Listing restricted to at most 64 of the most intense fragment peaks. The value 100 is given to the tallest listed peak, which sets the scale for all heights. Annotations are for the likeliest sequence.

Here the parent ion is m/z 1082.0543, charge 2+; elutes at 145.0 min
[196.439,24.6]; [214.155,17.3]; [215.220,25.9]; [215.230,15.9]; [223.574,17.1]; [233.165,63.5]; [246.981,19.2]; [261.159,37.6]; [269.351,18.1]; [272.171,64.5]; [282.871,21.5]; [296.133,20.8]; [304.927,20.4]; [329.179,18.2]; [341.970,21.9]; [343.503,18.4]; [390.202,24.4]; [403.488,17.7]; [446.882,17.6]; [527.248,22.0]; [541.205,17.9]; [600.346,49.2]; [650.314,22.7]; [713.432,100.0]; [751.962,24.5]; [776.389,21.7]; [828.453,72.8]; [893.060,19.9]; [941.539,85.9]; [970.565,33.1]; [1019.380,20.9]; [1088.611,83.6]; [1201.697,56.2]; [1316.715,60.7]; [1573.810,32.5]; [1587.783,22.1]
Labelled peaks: 272.171: y2, 600.346: y5, 713.432: y6, 828.453: y7, 941.539: y8, 1088.611: y9, 1201.697: y10, 1316.715: y11, 1573.810: y13, 261.159: b2, 390.202: b3, 233.165: a2, 329.179: IQS internal
First choice: LFEAEEQDLFLDIQSLPR (confident)
PTMs: none; Chemical formula: C98H151N23O32; Monoisotopic mass: 2162.0895 Da; Error: +2.1 ppm; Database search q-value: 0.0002; Source protein: EH domain-containing protein 1 (EHD1, A0A671WGY5); Organism: Sparus aurata; Order not shown by the fragments: L1-F2, A4-E5, E6-Q7, Q14-L16, P17-R18

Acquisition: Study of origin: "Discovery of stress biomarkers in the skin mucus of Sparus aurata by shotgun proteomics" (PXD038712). Sample species: Sparus aurata. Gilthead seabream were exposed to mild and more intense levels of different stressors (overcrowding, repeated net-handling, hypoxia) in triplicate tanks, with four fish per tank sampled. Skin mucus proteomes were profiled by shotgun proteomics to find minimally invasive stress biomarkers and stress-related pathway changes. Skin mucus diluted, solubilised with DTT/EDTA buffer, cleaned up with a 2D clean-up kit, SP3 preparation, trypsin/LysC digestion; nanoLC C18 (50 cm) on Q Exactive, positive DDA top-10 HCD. Recorded for this sample: material: skin mucus; treatment: hypoxia. Cleaved with trypsin. Recorded on Q Exactive.